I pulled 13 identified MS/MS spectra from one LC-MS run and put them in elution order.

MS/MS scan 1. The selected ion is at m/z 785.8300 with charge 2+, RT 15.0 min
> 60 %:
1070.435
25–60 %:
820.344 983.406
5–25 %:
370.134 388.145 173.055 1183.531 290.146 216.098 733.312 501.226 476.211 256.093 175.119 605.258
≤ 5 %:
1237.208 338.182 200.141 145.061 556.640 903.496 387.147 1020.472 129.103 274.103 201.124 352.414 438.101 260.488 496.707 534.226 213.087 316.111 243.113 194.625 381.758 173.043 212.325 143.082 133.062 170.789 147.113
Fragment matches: a1 at 145.061; b1 at 173.055; y1 at 175.119; int. IS at 201.124; int. TN at 216.098; b2-H2O at 256.093; b2 at 274.103; y2 at 290.146; int. EAD at 316.111; b3-H2O at 370.134; b3 at 388.145; y4 at 476.211; b4 at 501.226; y5 at 605.258; y6 at 733.312; y7 at 820.344; y8 at 983.406; y9 at 1070.435; y10 at 1183.531
Suggested sequence: (carb)-ETNISYSQEADDR, very strong
Explained intensity: 85%
Protein's organism: Homo sapiens

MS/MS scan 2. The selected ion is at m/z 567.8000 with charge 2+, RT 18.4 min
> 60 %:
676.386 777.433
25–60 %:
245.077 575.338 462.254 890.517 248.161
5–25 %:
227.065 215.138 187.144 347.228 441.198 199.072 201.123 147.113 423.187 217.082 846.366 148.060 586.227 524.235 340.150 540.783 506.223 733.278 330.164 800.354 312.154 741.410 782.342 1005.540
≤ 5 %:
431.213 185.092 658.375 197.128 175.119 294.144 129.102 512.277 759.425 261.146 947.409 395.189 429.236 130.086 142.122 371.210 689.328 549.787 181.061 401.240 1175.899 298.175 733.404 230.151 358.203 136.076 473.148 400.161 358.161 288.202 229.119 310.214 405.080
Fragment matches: y1-H2O at 129.102; y1-NH3 at 130.086; y1 at 147.113; int. LT-CO at 187.144; int. LT-H2O at 197.128; int. VT at 201.123; int. LT at 215.138; a2 at 217.082; b2-H2O at 227.065; int. DL at 229.119; y2-H2O at 230.151; b2 at 245.077; y2 at 248.161; a3 at 330.164; b3-H2O at 340.150; y3 at 347.228; b3 at 358.161; int. TLDV at 429.236; int. DLTT at 431.213; b4-H2O at 441.198; y4 at 462.254; y5 at 575.338; y6-H2O at 658.375; y6 at 676.386; y7-H2O at 759.425; y7 at 777.433; y8 at 890.517; y9 at 1005.540
Suggested sequence: Q(deam)DLTTLDVTK, very strong
Explained intensity: 71%

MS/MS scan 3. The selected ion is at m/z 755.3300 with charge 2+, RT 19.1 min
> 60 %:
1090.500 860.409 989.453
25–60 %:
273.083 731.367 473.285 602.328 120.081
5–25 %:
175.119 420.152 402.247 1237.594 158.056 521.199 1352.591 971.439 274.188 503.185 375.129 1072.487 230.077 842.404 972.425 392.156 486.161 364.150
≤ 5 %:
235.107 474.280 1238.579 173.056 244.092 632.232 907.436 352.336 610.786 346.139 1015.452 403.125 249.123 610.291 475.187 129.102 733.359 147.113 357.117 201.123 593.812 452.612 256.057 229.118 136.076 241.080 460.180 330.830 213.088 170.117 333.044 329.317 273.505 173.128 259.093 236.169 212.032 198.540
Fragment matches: immonium F at 120.081; b1 at 158.056; y1 at 175.119; int. EE-H2O at 241.080; int. FT at 249.123; b2-NH3 at 256.057; int. EE at 259.093; b2 at 273.083; y2 at 274.188; int. DFT-H2O at 346.139; int. DFT at 364.150; a3 at 392.156; y3 at 402.247; b3-NH3 at 403.125; b3 at 420.152; y4 at 473.285; b4-H2O at 503.185; b4 at 521.199; y5 at 602.328; y10-H2O++ at 610.291; b5-H2O at 632.232; y6 at 731.367; y7-H2O at 842.404; y7 at 860.409; y8-H2O at 971.439; y8-NH3 at 972.425; y8 at 989.453; y9-H2O at 1072.487; y9 at 1090.500; y11 at 1352.591
Suggested sequence: (carb)-NDFTEEEEAQVR, very strong
Explained intensity: 82%
Protein's organism: Homo sapiens

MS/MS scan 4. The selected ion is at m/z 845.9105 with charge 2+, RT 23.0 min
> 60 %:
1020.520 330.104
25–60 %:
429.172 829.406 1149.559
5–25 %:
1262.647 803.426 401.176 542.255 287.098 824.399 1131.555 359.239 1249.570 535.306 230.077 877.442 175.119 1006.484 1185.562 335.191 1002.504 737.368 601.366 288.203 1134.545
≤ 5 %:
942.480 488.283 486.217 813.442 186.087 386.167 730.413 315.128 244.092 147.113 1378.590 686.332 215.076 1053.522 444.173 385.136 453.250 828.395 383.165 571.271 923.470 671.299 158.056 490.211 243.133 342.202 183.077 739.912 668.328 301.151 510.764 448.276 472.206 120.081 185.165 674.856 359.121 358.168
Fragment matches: y1 at 147.113; b2 at 158.056; b3 at 215.076; int. GGD at 230.077; int. LE at 243.133; b4 at 330.104; y3 at 335.191; int. VLE at 342.202; a5 at 401.176; b5 at 429.172; y4 at 448.276; int. PVSSD at 486.217; y10++ at 510.764; y5 at 535.306; b6 at 542.255; b7 at 671.299; y7 at 737.368; y8 at 824.399; y9 at 923.470; y10-H2O at 1002.504; y10 at 1020.520; y11-H2O at 1131.555; y11 at 1149.559; y12 at 1262.647
Suggested sequence: (carb)-GGGDVLEPVSSDSLSTK, very strong
Explained intensity: 67%
Protein's organism: Homo sapiens

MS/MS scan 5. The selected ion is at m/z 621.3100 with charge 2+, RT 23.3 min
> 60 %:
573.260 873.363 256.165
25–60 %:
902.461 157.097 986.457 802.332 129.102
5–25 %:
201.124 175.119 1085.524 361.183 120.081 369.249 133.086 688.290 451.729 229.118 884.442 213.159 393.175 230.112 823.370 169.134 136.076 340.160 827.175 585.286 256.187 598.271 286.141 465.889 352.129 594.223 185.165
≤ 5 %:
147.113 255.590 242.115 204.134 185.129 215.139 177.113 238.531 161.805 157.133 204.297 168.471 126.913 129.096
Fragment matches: a1 at 129.102; b1 at 157.097; int. LA-CO at 157.133; y1 at 175.119; int. LA at 185.129; int. VL-CO at 185.165; int. VL at 213.159; b2 at 256.165; y3 at 361.183; b3 at 369.249; y5 at 573.260; y6 at 688.290; y7 at 802.332; y8 at 873.363; y9 at 986.457; y10 at 1085.524
Suggested sequence: (carb)-IVLANDPDADR, very strong
Explained intensity: 65%
Protein's organism: Homo sapiens

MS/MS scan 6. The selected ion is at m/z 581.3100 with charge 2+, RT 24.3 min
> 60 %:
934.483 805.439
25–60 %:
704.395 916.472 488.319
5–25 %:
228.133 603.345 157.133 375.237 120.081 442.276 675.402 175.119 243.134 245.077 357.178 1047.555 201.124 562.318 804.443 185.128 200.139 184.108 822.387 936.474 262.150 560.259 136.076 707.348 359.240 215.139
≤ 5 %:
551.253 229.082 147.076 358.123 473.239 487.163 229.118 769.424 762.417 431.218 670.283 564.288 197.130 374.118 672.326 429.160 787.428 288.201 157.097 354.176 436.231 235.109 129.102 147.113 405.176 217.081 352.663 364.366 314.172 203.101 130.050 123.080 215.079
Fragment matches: y1 at 175.119; a2 at 200.139; int. IS at 201.124; int. TT at 203.101; int. IE-CO at 215.139; int. TD at 217.081; b2 at 228.133; int. DI at 229.118; int. IE at 243.134; y2 at 262.150; b3 at 357.178; y3 at 375.237; y4 at 488.319; y5 at 603.345; y6 at 704.395; y7-H2O at 787.428; y7 at 805.439; y8-H2O at 916.472; y8 at 934.483; y9 at 1047.555
Suggested sequence: (carb)-AIETTDIISR, very strong
Explained intensity: 62%
Protein's organism: Homo sapiens

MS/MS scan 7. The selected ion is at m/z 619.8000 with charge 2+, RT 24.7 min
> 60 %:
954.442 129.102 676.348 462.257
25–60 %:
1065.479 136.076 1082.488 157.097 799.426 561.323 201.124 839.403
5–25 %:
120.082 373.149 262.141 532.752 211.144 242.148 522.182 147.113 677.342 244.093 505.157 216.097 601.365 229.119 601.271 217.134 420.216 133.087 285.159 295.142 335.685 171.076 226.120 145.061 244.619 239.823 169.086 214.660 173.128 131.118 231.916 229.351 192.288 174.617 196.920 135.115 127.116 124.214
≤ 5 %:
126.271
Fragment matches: a1 at 129.102; immonium Y at 136.076; y1 at 147.113; b1 at 157.097; int. SL-CO at 173.128; int. SL at 201.124; int. QD-CO at 216.097; int. LD at 229.119; int. QD at 244.093; y2 at 262.141; b2 at 285.159; y7++ at 420.216; y4 at 462.257; int. QDYD at 522.182; y9-H2O++ at 532.752; y5 at 561.323; y6 at 676.348; y7 at 839.403; y8 at 954.442; y9-NH3 at 1065.479; y9 at 1082.488
Suggested sequence: (carb)-IQDYDVSLDK, very strong
Explained intensity: 69%
Protein's organism: Homo sapiens

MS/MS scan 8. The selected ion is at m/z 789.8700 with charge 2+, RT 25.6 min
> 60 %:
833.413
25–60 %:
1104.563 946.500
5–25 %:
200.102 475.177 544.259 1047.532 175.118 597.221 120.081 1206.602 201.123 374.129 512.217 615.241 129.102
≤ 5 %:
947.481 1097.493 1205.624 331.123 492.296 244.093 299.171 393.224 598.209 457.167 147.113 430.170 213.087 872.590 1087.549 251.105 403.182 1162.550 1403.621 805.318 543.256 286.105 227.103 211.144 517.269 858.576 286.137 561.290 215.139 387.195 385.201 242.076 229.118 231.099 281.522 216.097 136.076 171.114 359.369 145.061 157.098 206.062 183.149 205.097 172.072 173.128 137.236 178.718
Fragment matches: immonium F at 120.081; b1 at 145.061; int. VA at 171.114; y1 at 175.118; int. LP-CO at 183.149; int. LP at 211.144; int. TL at 215.139; int. NT at 216.097; int. PE at 227.103; b2-H2O at 242.076; int. DVA at 286.137; int. DNT at 331.123; b3 at 374.129; y3 at 393.224; b4-H2O at 457.167; b4 at 475.177; y4 at 492.296; b6-H2O at 615.241; y7 at 833.413; y8 at 946.500; y9 at 1047.532; y10-NH3 at 1087.549; y10 at 1104.563; y11 at 1205.624
Suggested sequence: (carb)-TDNTGTLPEDVAFR, very strong
Explained intensity: 61%
Protein's organism: Homo sapiens

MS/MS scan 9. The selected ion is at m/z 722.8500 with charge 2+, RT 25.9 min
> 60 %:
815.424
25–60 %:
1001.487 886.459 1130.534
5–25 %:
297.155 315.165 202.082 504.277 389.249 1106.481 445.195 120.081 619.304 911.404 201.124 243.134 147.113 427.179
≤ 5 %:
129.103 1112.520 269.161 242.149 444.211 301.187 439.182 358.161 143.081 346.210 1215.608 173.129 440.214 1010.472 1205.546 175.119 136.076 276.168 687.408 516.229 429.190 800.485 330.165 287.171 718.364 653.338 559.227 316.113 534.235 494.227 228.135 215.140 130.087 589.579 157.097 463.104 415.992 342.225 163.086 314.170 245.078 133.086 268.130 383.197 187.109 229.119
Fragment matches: int. SL-CO at 173.129; y1 at 175.119; int. SL at 201.124; b2 at 202.082; int. LT at 215.140; int. DL at 229.119; int. LE at 243.134; int. ED at 245.078; y2 at 276.168; a3 at 287.171; b3-H2O at 297.155; b3 at 315.165; int. EDA at 316.113; int. SLE at 330.165; int. LED at 358.161; y3 at 389.249; int. PVDD at 427.179; b4 at 444.211; int. SLED at 445.195; y4 at 504.277; b5 at 559.227; y5 at 619.304; y6 at 718.364; y7 at 815.424; y8 at 886.459; y9 at 1001.487; y10-H2O at 1112.520; y10 at 1130.534
Suggested sequence: (carb)-ASLEDAPVDDLTR, very strong
Explained intensity: 74%
Protein's organism: Homo sapiens

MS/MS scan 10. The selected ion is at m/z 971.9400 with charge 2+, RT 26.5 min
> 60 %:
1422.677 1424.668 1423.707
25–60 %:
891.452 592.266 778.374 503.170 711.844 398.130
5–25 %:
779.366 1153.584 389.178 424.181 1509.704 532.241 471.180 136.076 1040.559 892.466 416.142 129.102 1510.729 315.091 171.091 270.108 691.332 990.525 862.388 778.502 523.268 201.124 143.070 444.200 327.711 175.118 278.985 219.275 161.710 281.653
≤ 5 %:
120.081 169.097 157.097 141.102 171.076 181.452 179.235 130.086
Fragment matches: immonium Y at 136.076; y1 at 175.118; int. LS at 201.124; int. PGD at 270.108; b3-H2O at 315.091; b4-H2O at 416.142; b5-H2O at 503.170; int. PGDYV at 532.241; y5 at 592.266; y6 at 691.332; y13++ at 711.844; y7 at 778.374; y8 at 891.452; y9 at 990.525; y10 at 1153.584; y13 at 1422.677; y14 at 1509.704
Suggested sequence: (carb)-DSSTSPGDYVLSVSENSR, very strong
Explained intensity: 53%
Protein's organism: Homo sapiens

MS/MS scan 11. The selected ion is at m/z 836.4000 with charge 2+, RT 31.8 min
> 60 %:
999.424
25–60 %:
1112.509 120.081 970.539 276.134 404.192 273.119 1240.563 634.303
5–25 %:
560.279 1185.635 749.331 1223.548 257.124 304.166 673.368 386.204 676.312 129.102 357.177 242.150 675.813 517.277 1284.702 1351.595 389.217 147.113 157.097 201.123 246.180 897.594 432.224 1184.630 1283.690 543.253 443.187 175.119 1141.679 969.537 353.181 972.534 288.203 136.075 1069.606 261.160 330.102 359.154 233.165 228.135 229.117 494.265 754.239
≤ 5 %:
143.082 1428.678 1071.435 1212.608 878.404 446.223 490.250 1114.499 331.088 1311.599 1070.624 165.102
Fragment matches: immonium F at 120.081; a1 at 129.102; immonium Y at 136.075; y1 at 147.113; b1 at 157.097; int. EV-CO at 201.123; int. EV at 229.117; int. QI at 242.150; y2 at 246.180; int. QQ at 257.124; int. FQ at 276.134; b2 at 304.166; int. FQQ at 404.192; b3 at 432.224; y4 at 490.250; int. FQQI at 517.277; b4-NH3 at 543.253; b4 at 560.279; y6 at 634.303; b5 at 673.368; y12-H2O++ at 675.813; y12-NH3++ at 676.312; y7 at 749.331; y9 at 999.424; y10 at 1112.509; y11-NH3 at 1223.548; y11 at 1240.563; y12-NH3 at 1351.595
Suggested sequence: (carb)-LFQQIYSDGSDEVK, very strong
Explained intensity: 64%
Protein's organism: Homo sapiens

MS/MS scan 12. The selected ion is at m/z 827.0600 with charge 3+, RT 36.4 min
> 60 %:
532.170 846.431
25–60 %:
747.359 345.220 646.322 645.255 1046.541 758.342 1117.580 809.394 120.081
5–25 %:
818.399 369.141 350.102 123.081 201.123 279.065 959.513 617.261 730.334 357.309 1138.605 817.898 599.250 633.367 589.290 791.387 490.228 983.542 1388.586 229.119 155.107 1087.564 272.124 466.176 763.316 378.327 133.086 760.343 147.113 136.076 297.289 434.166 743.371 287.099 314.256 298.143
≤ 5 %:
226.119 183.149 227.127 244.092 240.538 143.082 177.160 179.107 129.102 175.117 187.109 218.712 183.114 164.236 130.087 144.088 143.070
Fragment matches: immonium F at 120.081; int. AA at 143.082; y1 at 175.117; int. SI at 201.123; int. LD at 229.119; y4 at 490.228; y5 at 589.290; b6 at 645.255; y6 at 646.322; y7-NH3 at 730.334; y7 at 747.359; b7 at 758.342; y8 at 846.431; y9 at 959.513; y10 at 1046.541; y11 at 1117.580
Suggested sequence: (carb)-NAADMVLLDDNFASIVTGVEEGR, very strong
Explained intensity: 44%
Protein's organism: Homo sapiens

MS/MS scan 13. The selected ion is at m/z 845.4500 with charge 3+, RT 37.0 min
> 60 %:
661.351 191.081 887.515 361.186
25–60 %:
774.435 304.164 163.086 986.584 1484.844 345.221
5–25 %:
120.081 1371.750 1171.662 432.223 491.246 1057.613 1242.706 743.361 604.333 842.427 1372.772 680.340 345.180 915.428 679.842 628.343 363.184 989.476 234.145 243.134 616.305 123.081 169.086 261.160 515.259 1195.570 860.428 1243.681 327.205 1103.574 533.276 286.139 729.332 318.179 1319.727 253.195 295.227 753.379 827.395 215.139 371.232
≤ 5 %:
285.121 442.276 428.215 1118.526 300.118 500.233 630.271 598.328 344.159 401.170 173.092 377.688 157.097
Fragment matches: immonium F at 120.081; a1 at 163.086; y3-H2O++ at 173.092; b1 at 191.081; int. LE-CO at 215.139; y2 at 234.145; int. LE at 243.134; b2 at 304.164; y3-H2O at 345.180; b3 at 361.186; y3 at 363.184; int. LEAN at 428.215; b4 at 432.223; y4 at 491.246; b5-H2O at 515.259; b5 at 533.276; y5 at 604.333; b6-H2O at 616.305; y6 at 661.351; y7 at 774.435; y8 at 887.515; y9 at 986.584; y10 at 1057.613; y11 at 1171.662; y12 at 1242.706; y13 at 1371.750; y14 at 1484.844
Suggested sequence: (carb)-FLGATTDTTVLEANAVLLGIQESK, very strong
Explained intensity: 73%
Protein's organism: Homo sapiens

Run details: The sample was taken from Homo sapiens. Method-development study that tests isoelectric focusing of peptides on immobilized pH gradient (IPG) strips as a first fractionation dimension for deep shotgun proteomics of HEK293 cells. Different strip types, strip cutting schemes (e.g. 6 versus 24 pieces), peptide loads (25 µg, 250 µg, 1 mg) and elution steps were compared, with unfractionated digests as reference. Sample details: run type: fraction series; strain: HEK293; material: cells; fraction: 02. Enzymatic digestion was performed using trypsin. The experiment used HCD for fragmentation.